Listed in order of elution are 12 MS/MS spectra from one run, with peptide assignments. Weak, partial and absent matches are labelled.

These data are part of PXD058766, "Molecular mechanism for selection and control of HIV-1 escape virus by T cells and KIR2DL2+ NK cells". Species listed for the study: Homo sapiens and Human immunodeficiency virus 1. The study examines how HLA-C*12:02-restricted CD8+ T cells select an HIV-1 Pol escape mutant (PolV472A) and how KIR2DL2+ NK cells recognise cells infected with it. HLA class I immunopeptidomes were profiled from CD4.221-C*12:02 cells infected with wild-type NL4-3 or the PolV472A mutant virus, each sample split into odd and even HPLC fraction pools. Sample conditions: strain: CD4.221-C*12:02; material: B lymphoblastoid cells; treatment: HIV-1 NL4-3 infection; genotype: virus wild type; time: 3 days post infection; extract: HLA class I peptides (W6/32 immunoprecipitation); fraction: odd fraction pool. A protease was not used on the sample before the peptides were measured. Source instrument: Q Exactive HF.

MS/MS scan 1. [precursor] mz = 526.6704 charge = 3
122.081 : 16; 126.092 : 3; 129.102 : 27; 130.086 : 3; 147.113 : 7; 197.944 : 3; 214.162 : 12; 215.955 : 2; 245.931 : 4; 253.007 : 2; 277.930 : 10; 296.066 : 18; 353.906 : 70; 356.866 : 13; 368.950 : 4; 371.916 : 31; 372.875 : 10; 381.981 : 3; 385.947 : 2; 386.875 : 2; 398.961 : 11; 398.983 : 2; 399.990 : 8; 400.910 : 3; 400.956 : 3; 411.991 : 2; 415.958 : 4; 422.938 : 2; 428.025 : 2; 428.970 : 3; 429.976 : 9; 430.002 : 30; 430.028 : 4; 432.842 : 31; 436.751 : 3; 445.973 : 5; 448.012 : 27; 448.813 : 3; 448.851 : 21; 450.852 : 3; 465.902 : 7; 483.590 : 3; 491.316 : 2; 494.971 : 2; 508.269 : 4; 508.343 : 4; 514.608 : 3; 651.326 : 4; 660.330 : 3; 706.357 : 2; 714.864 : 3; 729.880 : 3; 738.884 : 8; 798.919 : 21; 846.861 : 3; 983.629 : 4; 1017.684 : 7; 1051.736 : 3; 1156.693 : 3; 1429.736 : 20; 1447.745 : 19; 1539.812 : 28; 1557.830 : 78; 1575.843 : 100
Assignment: no peptide assigned

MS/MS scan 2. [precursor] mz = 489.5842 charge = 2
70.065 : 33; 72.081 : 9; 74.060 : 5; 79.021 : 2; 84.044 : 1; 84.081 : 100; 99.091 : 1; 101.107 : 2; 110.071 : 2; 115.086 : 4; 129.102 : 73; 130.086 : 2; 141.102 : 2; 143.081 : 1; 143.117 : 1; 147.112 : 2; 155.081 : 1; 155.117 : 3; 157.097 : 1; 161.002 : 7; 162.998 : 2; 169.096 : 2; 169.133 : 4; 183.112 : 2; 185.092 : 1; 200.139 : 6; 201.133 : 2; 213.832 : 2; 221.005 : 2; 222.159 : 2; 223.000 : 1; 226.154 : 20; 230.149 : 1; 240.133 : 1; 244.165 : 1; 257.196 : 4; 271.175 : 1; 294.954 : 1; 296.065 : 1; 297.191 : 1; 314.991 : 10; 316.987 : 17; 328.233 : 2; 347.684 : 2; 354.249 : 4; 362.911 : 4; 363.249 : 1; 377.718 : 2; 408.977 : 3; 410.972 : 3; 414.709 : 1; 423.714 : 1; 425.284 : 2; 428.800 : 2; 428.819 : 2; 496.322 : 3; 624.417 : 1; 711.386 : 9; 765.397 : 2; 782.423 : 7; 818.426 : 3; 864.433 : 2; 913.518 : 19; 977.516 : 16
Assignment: unidentified

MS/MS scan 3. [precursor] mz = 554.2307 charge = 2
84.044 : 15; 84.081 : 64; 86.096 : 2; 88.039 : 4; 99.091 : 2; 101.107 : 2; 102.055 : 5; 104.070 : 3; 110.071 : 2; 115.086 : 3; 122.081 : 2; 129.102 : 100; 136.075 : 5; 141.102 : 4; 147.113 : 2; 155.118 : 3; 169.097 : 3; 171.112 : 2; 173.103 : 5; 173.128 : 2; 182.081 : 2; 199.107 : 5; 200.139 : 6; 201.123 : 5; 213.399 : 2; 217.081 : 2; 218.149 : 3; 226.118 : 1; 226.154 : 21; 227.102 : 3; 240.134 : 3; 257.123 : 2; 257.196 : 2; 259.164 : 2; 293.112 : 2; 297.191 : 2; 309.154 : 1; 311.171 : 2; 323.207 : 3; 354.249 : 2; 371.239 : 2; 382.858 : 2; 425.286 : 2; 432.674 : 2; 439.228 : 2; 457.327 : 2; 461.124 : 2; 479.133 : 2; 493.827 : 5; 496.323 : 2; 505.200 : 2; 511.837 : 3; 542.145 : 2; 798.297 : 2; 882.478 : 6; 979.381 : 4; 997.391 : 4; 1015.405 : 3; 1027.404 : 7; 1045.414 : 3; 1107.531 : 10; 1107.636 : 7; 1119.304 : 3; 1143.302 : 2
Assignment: unknown

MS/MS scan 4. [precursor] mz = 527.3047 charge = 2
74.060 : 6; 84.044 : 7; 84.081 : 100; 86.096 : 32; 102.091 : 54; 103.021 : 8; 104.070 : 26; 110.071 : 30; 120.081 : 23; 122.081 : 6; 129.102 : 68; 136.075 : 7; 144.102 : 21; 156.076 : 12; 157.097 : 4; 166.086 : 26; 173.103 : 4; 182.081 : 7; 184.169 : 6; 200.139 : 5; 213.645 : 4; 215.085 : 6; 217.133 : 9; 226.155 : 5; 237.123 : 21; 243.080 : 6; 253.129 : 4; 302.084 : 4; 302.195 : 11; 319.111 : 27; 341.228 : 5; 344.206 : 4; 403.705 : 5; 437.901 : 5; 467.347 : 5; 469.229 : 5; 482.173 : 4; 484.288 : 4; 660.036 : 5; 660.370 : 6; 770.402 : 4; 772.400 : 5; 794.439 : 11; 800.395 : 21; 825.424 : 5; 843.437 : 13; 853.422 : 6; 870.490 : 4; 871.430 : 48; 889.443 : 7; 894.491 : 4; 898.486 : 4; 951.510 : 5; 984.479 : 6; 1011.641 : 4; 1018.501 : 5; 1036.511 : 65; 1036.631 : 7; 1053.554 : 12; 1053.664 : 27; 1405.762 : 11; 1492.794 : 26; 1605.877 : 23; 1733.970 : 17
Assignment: no reliable match

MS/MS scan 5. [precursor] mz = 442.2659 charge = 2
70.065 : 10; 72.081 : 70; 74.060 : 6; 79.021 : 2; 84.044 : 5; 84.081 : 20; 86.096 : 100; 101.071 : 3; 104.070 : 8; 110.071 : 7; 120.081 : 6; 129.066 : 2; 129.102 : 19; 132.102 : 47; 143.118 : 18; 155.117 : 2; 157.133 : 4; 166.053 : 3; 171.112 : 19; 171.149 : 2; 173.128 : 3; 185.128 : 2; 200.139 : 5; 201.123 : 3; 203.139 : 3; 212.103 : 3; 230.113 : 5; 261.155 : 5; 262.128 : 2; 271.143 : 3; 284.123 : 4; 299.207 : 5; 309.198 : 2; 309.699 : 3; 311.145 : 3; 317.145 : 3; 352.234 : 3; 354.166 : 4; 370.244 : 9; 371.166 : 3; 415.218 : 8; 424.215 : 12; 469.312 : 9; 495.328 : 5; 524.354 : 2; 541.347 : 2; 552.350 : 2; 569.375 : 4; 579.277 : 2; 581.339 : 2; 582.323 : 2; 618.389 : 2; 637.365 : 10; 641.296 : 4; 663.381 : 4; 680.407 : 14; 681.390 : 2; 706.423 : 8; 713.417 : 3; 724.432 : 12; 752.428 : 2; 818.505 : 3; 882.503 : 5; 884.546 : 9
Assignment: KLGGIPDAL, probability 0.70
Identified fragments: 86.096 Imm-L/I | 132.102 y1 | 84.081 Imm-K-NH3 | 724.432 a8 | 70.065 Imm-P | 469.312 b5 | 415.218 y4 | 299.207 b3 | 284.123 int PDA | 663.381 b7-H2O | 203.139 y2 | 752.428 b8 | 681.390 b7 | 185.128 y2-H2O

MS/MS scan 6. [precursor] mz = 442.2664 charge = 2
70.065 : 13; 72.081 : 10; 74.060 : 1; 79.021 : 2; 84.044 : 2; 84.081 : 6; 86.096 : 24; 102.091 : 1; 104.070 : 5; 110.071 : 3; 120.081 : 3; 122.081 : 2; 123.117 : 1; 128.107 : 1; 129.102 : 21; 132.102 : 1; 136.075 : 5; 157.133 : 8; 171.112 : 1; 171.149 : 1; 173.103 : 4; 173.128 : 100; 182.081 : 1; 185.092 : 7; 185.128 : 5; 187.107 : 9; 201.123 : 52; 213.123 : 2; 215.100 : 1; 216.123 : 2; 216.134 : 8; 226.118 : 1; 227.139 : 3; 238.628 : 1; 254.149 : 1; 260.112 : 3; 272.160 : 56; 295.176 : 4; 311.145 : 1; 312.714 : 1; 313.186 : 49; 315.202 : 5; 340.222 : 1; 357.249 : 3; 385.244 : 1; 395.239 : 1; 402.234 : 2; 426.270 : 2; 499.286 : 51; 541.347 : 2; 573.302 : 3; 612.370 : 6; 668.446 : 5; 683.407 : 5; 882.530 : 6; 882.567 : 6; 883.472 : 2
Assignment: SIALPSKPA, probability 0.95
Identified fragments: 173.128 a2 | 272.160 b3 | 201.123 b2 | 499.286 y5 | 313.186 int PSK | 86.096 Imm-L/I | 70.065 Imm-P | 187.107 y2 | 216.134 int SK | 157.133 int IA-CO | 185.092 int PS | 84.081 Imm-K-NH3 | 612.370 y6 | 185.128 int IA | 683.407 y7 | 315.202 y3 | 295.176 int PSK-H2O | 357.249 a4 | 426.270 int LPSK | 402.234 y4 | 254.149 b3-H2O | 385.244 b4

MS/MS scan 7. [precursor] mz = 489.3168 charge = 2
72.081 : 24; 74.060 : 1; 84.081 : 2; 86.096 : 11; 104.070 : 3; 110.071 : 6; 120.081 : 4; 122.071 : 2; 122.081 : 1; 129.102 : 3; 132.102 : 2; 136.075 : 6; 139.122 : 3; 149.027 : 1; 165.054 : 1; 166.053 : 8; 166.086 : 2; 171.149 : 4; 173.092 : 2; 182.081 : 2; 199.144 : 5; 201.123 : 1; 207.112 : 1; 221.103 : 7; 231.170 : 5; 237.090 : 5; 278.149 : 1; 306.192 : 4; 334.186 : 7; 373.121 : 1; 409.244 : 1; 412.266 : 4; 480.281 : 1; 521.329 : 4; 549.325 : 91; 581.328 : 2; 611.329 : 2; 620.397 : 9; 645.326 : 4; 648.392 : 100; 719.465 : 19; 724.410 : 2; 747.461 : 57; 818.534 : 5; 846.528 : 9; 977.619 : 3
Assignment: RAAIHVVVL, probability 0.85; else AALRVHVVL, probability 0.05
More than one sequence is compatible with the scan.
Identified fragments for the leading candidate: 648.392 b6 | 549.325 b5 | 747.461 b7 | 72.081 Imm-V | 719.465 a7 | 86.096 Imm-L/I | 846.528 b8 | 620.397 a6 | 110.071 Imm-H | 199.144 int VV | 231.170 y2 | 818.534 a8 | 521.329 a5 | 171.149 int VV-CO | 412.266 b4 | 977.619 p | 132.102 y1

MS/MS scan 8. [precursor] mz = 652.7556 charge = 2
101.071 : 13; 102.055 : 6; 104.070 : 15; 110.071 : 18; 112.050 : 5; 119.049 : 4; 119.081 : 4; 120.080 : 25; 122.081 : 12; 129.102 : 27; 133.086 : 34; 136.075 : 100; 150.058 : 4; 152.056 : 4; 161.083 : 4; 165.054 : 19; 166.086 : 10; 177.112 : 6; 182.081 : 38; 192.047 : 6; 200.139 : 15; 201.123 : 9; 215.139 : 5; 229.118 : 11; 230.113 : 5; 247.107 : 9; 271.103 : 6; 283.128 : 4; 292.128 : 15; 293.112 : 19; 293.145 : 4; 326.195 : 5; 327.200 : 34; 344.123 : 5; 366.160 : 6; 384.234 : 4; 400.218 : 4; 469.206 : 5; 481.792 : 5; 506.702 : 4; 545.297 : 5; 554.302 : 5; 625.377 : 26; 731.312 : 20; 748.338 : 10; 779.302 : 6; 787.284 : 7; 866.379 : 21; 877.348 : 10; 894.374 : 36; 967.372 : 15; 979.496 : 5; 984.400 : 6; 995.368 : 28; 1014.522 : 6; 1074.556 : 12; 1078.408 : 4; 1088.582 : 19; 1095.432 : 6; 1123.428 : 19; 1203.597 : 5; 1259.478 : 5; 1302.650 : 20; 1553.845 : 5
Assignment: no reliable match

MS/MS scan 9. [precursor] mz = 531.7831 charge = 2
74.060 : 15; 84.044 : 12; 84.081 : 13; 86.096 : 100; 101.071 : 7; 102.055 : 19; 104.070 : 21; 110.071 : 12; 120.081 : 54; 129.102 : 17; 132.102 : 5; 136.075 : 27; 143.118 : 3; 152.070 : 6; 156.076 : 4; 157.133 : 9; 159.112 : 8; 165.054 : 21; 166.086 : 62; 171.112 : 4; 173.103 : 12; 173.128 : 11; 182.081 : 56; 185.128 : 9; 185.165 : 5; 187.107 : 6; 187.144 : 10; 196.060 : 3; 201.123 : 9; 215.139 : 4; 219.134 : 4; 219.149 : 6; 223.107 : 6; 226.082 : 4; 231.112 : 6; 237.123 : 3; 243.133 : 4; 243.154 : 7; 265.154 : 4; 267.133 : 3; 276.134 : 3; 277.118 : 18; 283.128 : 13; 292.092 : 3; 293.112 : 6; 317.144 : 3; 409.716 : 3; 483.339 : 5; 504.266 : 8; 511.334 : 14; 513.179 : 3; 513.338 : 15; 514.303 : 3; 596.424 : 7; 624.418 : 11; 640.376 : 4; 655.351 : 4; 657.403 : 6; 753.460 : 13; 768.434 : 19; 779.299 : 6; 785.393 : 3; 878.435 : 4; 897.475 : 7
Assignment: LAARADGLEF, probability 0.30; else IAARDLQEF, probability 0.25
More than one sequence is compatible with the scan.
Identified fragments for the leading candidate: 86.096 Imm-L/I | 166.086 y1 | 120.081 Imm-F | 768.434 b8 | 102.055 Imm-E | 277.118 y2-H2O | 84.044 Imm-E-H2O | 157.133 a2 | 185.128 b2 | 897.475 b9 | 878.435 y8 | 655.351 b7

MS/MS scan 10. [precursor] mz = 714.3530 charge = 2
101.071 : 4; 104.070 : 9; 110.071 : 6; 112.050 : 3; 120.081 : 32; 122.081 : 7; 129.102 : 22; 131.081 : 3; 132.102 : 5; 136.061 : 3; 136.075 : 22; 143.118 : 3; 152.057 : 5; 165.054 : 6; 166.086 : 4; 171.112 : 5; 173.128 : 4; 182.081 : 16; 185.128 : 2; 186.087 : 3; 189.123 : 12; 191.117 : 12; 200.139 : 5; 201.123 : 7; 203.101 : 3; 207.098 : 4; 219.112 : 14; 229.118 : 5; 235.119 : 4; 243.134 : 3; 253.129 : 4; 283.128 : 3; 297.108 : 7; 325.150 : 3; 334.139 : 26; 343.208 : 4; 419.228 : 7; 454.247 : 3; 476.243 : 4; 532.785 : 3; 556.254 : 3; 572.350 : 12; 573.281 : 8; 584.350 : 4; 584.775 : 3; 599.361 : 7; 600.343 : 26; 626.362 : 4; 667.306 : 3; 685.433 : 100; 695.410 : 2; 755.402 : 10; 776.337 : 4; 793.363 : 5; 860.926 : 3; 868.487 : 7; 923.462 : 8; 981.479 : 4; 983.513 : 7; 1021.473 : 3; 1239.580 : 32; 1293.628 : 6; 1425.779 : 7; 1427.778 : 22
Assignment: FADLGYKQMNAVA, probability 0.98
Identified fragments: 1239.580 b11 | 120.081 Imm-F | 334.139 b3 | 136.075 Imm-Y | 219.112 b2 | 191.117 a2 | 189.123 y2 | 923.462 b8 | 171.112 y2-H2O | 101.071 Imm-Q | 981.479 y9 | 667.306 b6 | 584.775 b10++

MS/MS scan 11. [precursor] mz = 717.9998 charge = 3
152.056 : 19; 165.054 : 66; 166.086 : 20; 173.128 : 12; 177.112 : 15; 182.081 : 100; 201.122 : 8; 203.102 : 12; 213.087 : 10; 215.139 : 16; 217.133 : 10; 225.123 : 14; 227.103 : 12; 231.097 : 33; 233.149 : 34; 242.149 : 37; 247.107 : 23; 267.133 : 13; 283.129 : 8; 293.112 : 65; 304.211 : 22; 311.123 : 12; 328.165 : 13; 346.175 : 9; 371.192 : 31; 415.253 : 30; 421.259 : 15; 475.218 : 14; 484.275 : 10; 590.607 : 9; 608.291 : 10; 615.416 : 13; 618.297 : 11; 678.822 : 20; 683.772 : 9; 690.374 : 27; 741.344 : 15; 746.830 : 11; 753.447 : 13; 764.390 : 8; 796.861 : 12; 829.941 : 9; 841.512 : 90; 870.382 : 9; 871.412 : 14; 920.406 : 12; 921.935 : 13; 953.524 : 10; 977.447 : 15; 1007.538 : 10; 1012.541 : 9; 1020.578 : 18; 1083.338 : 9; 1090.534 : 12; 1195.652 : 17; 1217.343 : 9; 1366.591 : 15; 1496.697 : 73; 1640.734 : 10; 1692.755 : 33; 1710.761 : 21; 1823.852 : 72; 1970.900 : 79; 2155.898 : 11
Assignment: not identified

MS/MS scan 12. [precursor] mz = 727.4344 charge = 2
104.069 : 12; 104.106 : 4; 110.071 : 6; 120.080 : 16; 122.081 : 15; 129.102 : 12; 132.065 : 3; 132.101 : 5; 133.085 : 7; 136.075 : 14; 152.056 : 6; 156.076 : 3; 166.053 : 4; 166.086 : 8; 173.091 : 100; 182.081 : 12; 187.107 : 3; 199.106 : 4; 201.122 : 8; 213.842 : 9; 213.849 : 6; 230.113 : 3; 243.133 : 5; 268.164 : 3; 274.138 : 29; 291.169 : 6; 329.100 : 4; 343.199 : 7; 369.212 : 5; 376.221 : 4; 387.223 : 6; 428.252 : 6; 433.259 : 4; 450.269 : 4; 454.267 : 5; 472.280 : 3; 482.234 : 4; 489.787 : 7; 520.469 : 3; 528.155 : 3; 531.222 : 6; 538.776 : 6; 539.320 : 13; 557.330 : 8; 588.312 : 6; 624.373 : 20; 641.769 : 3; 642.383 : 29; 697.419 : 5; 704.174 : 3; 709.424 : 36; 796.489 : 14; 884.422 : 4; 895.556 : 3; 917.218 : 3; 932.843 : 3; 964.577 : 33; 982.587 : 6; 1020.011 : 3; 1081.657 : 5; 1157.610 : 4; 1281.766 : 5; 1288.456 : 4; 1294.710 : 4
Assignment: LEKNVLVVSVVTPG, probability 0.99
Identified fragments: 173.091 y2 | 964.577 b9-H2O | 274.138 y3 | 796.489 b7 | 387.223 int SVVT | 982.587 b9 | 243.133 b2 | 1081.657 b10 | 454.267 y5-H2O | 697.419 b6 | 1281.766 b12 | 895.556 b8